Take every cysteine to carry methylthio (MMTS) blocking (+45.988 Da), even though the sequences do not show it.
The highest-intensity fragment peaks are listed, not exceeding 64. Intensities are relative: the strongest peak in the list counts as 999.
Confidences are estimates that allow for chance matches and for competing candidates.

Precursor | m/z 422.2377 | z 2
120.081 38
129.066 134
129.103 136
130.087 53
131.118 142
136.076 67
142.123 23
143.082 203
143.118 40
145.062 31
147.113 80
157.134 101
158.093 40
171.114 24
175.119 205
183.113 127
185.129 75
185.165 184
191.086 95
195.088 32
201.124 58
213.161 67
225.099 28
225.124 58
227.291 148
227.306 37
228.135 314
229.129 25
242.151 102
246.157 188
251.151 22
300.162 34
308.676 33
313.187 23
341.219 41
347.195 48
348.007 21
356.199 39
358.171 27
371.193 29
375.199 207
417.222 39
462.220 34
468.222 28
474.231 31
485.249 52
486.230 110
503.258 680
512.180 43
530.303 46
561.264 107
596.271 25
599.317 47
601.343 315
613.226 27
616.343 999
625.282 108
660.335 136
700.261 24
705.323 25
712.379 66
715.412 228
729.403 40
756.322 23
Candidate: GAVLQEAR - confident, 99%
Modifications: none
Calculated monoisotopic mass: 842.4610 Da
Matched intensity: 58%
Organism: Arabidopsis thaliana
Fragment ions: 175.119 y1, 246.157 y2, 375.199 y3, 503.258 y4, 616.343 y5, 308.676 y5++, 715.412 y6, 129.066 b2, 228.135 b3, 341.219 b4, 158.093 y1-NH3, 229.129 y2-NH3, 358.171 y3-NH3, 485.249 y4-H2O, 486.230 y4-NH3, 599.317 y5-NH3, 300.162 y5-NH3++, 143.118 internal AV-CO, 171.114 internal AV, 185.165 internal VL-CO, 213.161 internal VL, 242.151 internal LQ, 371.193 internal LQE

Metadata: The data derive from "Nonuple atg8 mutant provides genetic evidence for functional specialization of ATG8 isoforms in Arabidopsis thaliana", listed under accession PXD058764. The sample was prepared from Arabidopsis thaliana. Experimental condition: strain: Col-0; material: seedlings, 7-day-old; extract: streptavidin pull-down of biotinylated proteins, on-bead trypsin digest. The enzyme used for digestion was trypsin. Mass spectrometer Orbitrap Exploris 480, fragmentation HCD.